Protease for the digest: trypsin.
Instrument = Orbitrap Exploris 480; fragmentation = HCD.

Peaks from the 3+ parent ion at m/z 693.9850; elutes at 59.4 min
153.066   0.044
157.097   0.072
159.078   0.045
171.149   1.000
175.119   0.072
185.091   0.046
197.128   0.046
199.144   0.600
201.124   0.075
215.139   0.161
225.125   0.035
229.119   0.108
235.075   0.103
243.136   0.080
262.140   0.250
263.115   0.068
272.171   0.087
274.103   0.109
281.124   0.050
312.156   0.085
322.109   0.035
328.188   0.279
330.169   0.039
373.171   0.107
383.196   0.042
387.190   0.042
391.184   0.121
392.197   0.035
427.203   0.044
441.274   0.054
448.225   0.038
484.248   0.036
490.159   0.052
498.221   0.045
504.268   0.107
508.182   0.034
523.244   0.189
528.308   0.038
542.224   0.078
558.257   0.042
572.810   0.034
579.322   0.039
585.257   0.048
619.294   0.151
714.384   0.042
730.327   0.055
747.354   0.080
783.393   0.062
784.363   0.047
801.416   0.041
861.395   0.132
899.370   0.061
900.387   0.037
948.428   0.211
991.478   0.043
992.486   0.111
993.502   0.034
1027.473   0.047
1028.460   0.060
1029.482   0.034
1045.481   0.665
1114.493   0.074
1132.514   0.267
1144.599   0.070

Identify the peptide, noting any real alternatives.
VVELSADSM[Oxidation]SPSNQDLEDK - almost certain

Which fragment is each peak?
157.097 -> internal SP-CO; 159.078 -> internal SA; 171.149 -> a2; 185.091 -> internal SP; 199.144 -> b2; 201.124 -> internal LS; 215.139 -> internal EL-CO; 225.125 -> internal EL-H2O; 229.119 -> internal VE; 235.075 -> internal SM[Oxidation]; 243.136 -> internal EL; 262.140 -> y2; 274.103 -> internal SAD; 312.156 -> internal ELS-H2O; 322.109 -> internal SM[Oxidation]S; 328.188 -> b3; 330.169 -> internal ELS; 373.171 -> y3-H2O; 387.190 -> internal LSAD; 391.184 -> y3; 441.274 -> b4; 504.268 -> y4; 523.244 -> y9++; 528.308 -> b5; 542.224 -> internal PSNQD; 619.294 -> y5; 730.327 -> y6-NH3; 747.354 -> y6; 783.393 -> b8-H2O; 861.395 -> y7; 948.428 -> b9; 1027.473 -> y9-H2O; 1028.460 -> y9-NH3; 1045.481 -> y9; 1132.514 -> b11

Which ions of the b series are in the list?
b2, b3, b4, b5, b9 and b11.

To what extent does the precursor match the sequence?
Calculation gives m/z 693.9844, hence an error of +0.9 ppm.

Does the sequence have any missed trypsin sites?
None present.